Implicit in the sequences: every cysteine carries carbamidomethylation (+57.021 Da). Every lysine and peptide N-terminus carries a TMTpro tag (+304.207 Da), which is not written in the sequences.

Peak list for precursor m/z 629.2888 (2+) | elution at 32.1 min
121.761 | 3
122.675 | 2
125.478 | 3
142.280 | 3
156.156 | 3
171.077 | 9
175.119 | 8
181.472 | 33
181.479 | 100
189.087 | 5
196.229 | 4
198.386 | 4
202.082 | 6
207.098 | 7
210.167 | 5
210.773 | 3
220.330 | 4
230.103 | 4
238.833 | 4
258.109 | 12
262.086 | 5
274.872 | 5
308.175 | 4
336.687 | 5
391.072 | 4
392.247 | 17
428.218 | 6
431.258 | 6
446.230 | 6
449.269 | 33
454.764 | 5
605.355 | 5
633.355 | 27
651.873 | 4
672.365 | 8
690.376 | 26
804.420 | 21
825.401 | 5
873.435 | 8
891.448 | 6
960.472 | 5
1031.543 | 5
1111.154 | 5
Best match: SGPSGNSCTS
Est. probability: 99%
PTMs: only the fixed ones
Chemical formula: C42[13C]7H81N13[15N]2O21S
Monoisotopic mass: 1256.5628 Da
Precursor error: +0.2 ppm
Explained intensity: 38%
Cleavages seen: 7 of 9
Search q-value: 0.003
Taxon: Mus musculus
Precursor neutral mass: 1256.563 Da
Termini: one end was not made by the enzyme
Order taken from the database: P3-S4, T9-S10
Assigned peaks:
449.269 → b2
633.355 → b4
690.376 → b5
804.420 → b6
392.247 → b1
672.365 → b5-H2O
873.435 → b7-H2O
207.098 → y2
431.258 → b2-H2O
891.448 → b7
189.087 → y2-H2O
605.355 → a4

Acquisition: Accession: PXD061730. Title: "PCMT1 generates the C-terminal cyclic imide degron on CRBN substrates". The study's record names Homo sapiens and Mus musculus. The peptides come from proteins digested with trypsin. Spectra were recorded on Orbitrap Eclipse using HCD fragmentation.